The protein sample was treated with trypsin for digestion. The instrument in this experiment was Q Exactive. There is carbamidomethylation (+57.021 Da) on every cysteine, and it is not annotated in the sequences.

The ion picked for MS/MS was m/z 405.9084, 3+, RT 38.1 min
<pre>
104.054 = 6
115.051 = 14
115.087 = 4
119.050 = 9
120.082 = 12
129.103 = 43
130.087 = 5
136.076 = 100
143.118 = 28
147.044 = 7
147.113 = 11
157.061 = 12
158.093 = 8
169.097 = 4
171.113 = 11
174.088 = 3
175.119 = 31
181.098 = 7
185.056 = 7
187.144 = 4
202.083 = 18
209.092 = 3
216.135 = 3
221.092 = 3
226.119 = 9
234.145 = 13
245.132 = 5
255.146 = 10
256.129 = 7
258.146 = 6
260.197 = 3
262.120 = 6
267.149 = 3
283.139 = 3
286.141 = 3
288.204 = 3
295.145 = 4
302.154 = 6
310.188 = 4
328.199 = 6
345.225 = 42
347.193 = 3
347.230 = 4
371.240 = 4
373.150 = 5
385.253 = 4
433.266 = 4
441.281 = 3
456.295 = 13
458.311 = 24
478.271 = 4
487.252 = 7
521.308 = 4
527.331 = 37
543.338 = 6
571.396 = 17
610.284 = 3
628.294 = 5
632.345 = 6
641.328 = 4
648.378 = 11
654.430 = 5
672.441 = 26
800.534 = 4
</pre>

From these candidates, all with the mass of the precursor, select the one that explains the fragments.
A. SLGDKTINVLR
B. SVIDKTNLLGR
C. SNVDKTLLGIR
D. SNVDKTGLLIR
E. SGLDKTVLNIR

The answer is C, SNVDKTLLGIR.

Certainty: high, 99%
Fragment ions: {"158.093": "y1-NH3", "174.088": "a2", "175.119": "y1", "185.056": "b2-NH3", "202.083": "b2", "283.139": "b3-H2O", "288.204": "y2", "328.199": "y3-NH3", "345.225": "y3", "441.281": "y4-NH3", "458.311": "y4", "521.308": "b10++", "571.396": "y5", "628.294": "b6-NH3", "654.430": "y6-H2O", "672.441": "y6", "800.534": "y7"}